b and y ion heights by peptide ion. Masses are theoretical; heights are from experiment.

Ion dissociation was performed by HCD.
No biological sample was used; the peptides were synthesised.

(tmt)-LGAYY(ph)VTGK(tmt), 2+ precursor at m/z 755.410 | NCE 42
343.254 : 99 <b1>
376.276 : 96 <y1>
400.276 : 87 <b2>
433.297 : 74 <y2>
471.313 : 100 <b3>
534.345 : 84 <y3>
633.413 : 40 <y4>
634.376 : 71 <b4>
876.443 : 12 <y5>
877.406 : 39 <b5>
976.474 : 14 <b6>
1039.506 : 8 <y6>
1110.543 : 5 <y7>
1134.543 : 3 <b8>
1167.565 : 9 <y8>

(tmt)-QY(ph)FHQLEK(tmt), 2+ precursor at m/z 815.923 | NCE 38
358.229 : 62 <b1>
376.276 : 100 <y1>
442.264 : 4 <y5^2>
443.197 : 4 <b4^2>
505.318 : 51 <y2>
507.226 : 9 <b5^2>
563.768 : 5 <b6^2>
601.258 : 42 <b2>
618.402 : 61 <y3>
637.313 : 6 <y7^2>
746.461 : 57 <y4>
748.327 : 37 <b3>
883.520 : 44 <y5>
885.386 : 43 <b4>
1013.444 : 32 <b5>
1030.588 : 23 <y6>
1126.528 : 16 <b6>
1255.571 : 23 <b7>
1273.618 : 19 <y7>

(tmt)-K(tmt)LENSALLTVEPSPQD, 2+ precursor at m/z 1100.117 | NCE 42
134.045 : 4 <y1>
262.103 : 32 <y2>
359.156 : 100 <y3>
446.188 : 8 <y4>
543.241 : 5 <y5>
587.428 : 41 <b1>
664.421 : 13 <b8^2>
700.512 : 14 <b2>
714.945 : 2 <b9^2>
829.555 : 16 <b3>
943.598 : 17 <b4>
1030.630 : 21 <b5>
1101.667 : 27 <b6>
1214.751 : 17 <b7>
1327.835 : 6 <b8>
1428.883 : 2 <b9>

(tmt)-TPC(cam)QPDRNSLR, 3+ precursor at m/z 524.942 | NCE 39
175.119 : 100 <y1>
288.203 : 6 <y2>
323.193 : 71 <y5^2>
331.218 : 65 <b1>
375.235 : 14 <y3>
428.271 : 2 <b2>
429.233 : 10 <y7^2>
489.278 : 23 <y4>
493.262 : 4 <y8^2>
542.774 : 10 <b7^2>
573.278 : 3 <y9^2>
588.301 : 46 <b3>
599.795 : 9 <b8^2>
621.804 : 80 <y10^2>
643.311 : 40 <b9^2>
645.379 : 7 <y5>
699.854 : 33 <b10^2>
716.360 : 21 <b4>
857.459 : 3 <y7>
928.440 : 12 <b6>

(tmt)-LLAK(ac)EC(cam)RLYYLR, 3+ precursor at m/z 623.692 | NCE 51
175.119 : 100 <y1>
288.203 : 12 <y2>
343.254 : 88 <b1>
451.266 : 13 <y3>
456.338 : 63 <b2>
522.276 : 3 <y7^2>
527.375 : 34 <b3>
571.831 : 20 <b7^2>
614.330 : 15 <y4>
697.481 : 15 <b4>
727.414 : 13 <y5>
826.524 : 8 <b5>
986.554 : 3 <b6>

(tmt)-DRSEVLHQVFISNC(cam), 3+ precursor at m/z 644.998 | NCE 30
179.048 : 100 <y1>
293.091 : 17 <y2>
345.197 : 11 <b1>
359.190 : 2 <b4^2>
380.123 : 10 <y3>
408.724 : 2 <b5^2>
465.266 : 5 <b6^2>
493.208 : 3 <y4>
533.796 : 36 <b7^2>
597.825 : 83 <b8^2>
647.359 : 82 <b9^2>
717.373 : 2 <b4>
720.893 : 61 <b10^2>
777.435 : 19 <b11^2>
816.441 : 2 <b5>
820.952 : 7 <b12^2>
877.973 : 9 <b13^2>
929.525 : 5 <b6>
1066.584 : 4 <b7>

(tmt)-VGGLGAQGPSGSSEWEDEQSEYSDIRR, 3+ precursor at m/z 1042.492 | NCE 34
175.119 : 83 <y1>
222.656 : 34 <y3^2>
280.169 : 3 <y4^2>
323.685 : 5 <y5^2>
329.239 : 45 <b1>
331.220 : 8 <y2>
386.260 : 15 <b2>
405.217 : 35 <y6^2>
443.282 : 31 <b3>
444.304 : 76 <y3>
469.738 : 7 <y7^2>
513.254 : 11 <y8^2>
556.366 : 36 <b4>
559.331 : 5 <y4>
577.283 : 22 <y9^2>
613.387 : 65 <b5>
641.805 : 87 <y10^2>
646.363 : 5 <y5>
684.424 : 70 <b6>
699.318 : 19 <y11^2>
763.840 : 3 <y12^2>
809.426 : 12 <y6>
812.483 : 100 <b7>
856.879 : 26 <y13^2>
869.504 : 69 <b8>
938.469 : 5 <y7>
964.917 : 3 <y15^2>
1025.501 : 10 <y8>
1053.589 : 20 <b10>
1080.459 : 3 <y18^2>
1110.610 : 12 <b11>
1128.986 : 12 <y19^2>
1153.560 : 6 <y9>
1157.496 : 17 <y20^2>
1197.642 : 12 <b12>
1221.526 : 3 <y21^2>
1257.044 : 4 <y22^2>
1282.602 : 22 <y10>
1284.675 : 10 <b13>
1285.555 : 13 <y23^2>
1370.608 : 9 <y25^2>
1397.629 : 10 <y11>
1399.118 : 26 <y26^2>
1413.717 : 31 <b14>
1476.178 : 19 <b26^2>
1526.672 : 4 <y12>
1599.797 : 7 <b15>
1712.751 : 4 <y13>
1728.839 : 5 <b16>
1843.866 : 12 <b17>

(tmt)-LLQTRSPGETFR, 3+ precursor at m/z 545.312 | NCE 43
175.119 : 100 <y1>
322.187 : 14 <y2>
343.254 : 81 <b1>
353.680 : 16 <y6^2>
397.196 : 2 <y7^2>
421.276 : 28 <b5^2>
423.235 : 36 <y3>
456.338 : 68 <b2>
464.793 : 9 <b6^2>
475.246 : 3 <y8^2>
513.319 : 1 <b7^2>
525.770 : 4 <y9^2>
541.830 : 22 <b8^2>
552.278 : 7 <y4>
584.397 : 39 <b3>
589.799 : 3 <y10^2>
606.351 : 41 <b9^2>
609.299 : 34 <y5>
646.341 : 13 <y11^2>
656.875 : 7 <b10^2>
685.445 : 12 <b4>
706.352 : 52 <y6>
730.409 : 6 <b11^2>
793.384 : 24 <y7>

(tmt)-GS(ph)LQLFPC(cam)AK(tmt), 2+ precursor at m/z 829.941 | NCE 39
287.192 : 18 <b1>
376.276 : 33 <y1>
447.313 : 17 <y2>
454.190 : 6 <b2>
607.344 : 9 <y3>
695.333 : 12 <b4>
704.396 : 100 <y4>
808.417 : 5 <b5>
851.465 : 26 <y5>
955.485 : 3 <b6>
964.549 : 8 <y6>
1092.607 : 4 <y7>
1205.691 : 3 <y8>

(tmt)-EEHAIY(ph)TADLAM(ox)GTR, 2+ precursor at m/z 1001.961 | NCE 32
175.119 : 32 <y1>
276.167 : 6 <y2>
333.188 : 26 <y3>
359.213 : 60 <b1>
480.223 : 6 <y4>
488.255 : 100 <b2>
551.261 : 13 <y5>
577.260 : 3 <b7^2>
625.314 : 77 <b3>
664.345 : 69 <y6>
670.292 : 33 <b9^2>
696.351 : 69 <b4>
726.834 : 11 <b10^2>
758.337 : 6 <y13^2>
762.353 : 13 <b11^2>
779.372 : 4 <y7>
809.435 : 43 <b5>
850.409 : 7 <y8>
951.456 : 11 <y9>
1052.465 : 9 <b6>
1194.486 : 16 <y10>
1224.550 : 5 <b8>
1307.570 : 12 <y11>
1339.577 : 55 <b9>
1378.607 : 15 <y12>
1452.661 : 15 <b10>
1515.666 : 8 <y13>
1523.698 : 10 <b11>

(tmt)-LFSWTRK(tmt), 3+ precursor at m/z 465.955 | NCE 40
266.692 : 4 <y2^2>
317.216 : 5 <y3^2>
343.254 : 83 <b1>
376.276 : 100 <y1>
410.256 : 5 <y4^2>
453.772 : 8 <y5^2>
490.323 : 77 <b2>
510.795 : 12 <b6^2>
527.306 : 27 <y6^2>
532.377 : 3 <y2>
577.355 : 100 <b3>
633.424 : 3 <y3>
763.434 : 17 <b4>
819.504 : 2 <y4>
864.482 : 14 <b5>
906.536 : 10 <y5>
1020.583 : 2 <b6>
1053.604 : 11 <y6>

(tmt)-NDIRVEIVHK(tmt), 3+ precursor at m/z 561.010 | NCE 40
257.171 : 21 <y2^2>
306.705 : 4 <y3^2>
344.213 : 12 <b1>
363.247 : 2 <y4^2>
364.716 : 11 <b4^2>
376.276 : 48 <y1>
414.250 : 2 <b5^2>
459.240 : 100 <b2>
478.772 : 20 <b6^2>
513.335 : 41 <y2>
535.314 : 7 <b7^2>
572.324 : 8 <b3>
584.848 : 5 <b8^2>
611.895 : 90 <y8^2>
612.403 : 68 <y3>
653.377 : 8 <b9^2>
669.409 : 2 <y9^2>
725.487 : 8 <y4>
854.530 : 3 <y5>
953.598 : 4 <y6>
956.536 : 4 <b6>
1069.620 : 3 <b7>
1168.689 : 4 <b8>

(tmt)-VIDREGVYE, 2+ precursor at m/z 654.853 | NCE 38
148.060 : 30 <y1>
311.124 : 100 <y2>
329.239 : 40 <b1>
357.229 : 73 <b4^2>
421.750 : 30 <b5^2>
442.323 : 17 <b2>
450.261 : 64 <b6^2>
499.795 : 60 <b7^2>
557.350 : 47 <b3>
581.327 : 50 <b8^2>
713.451 : 21 <b4>
752.357 : 57 <y6>
842.493 : 5 <b5>
867.384 : 12 <y7>
899.515 : 34 <b6>
980.468 : 34 <y8>
998.583 : 31 <b7>
1161.646 : 4 <b8>